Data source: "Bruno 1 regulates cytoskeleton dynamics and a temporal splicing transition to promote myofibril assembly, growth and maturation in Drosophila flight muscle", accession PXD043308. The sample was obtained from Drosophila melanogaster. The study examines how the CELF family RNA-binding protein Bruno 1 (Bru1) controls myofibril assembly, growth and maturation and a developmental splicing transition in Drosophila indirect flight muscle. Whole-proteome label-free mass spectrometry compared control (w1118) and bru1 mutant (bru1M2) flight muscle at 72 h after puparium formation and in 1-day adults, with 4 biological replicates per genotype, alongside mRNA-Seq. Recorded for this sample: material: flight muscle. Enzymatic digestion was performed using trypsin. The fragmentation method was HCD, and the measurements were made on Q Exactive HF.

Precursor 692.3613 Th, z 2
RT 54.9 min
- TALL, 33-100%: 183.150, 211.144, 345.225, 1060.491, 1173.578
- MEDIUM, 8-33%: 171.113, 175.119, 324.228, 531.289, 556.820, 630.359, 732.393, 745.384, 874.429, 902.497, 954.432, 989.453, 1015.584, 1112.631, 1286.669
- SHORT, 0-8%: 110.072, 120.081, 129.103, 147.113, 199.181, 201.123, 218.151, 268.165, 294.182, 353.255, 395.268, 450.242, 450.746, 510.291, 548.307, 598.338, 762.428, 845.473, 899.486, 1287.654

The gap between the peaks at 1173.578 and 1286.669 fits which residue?
The gap equals 113.091 and corresponds to leucine or isoleucine (L/I), which has a residue mass of 113.084.

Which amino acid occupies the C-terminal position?
That is arginine (R).

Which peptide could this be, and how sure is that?
PLLADEDVADGLR (prob. 99%)

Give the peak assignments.
* 175.119 = y1
* 345.225 = y3
* 531.289 = y5
* 630.359 = y6
* 745.384 = y7
* 874.429 = y8
* 989.453 = y9
* 1060.491 = y10
* 1173.578 = y11
* 1286.669 = y12
* 211.144 = b2
* 324.228 = b3
* 395.268 = b4
* 510.291 = b5
* 183.150 = a2
* 171.113 = internal VA

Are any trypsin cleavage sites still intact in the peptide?
No missed sites.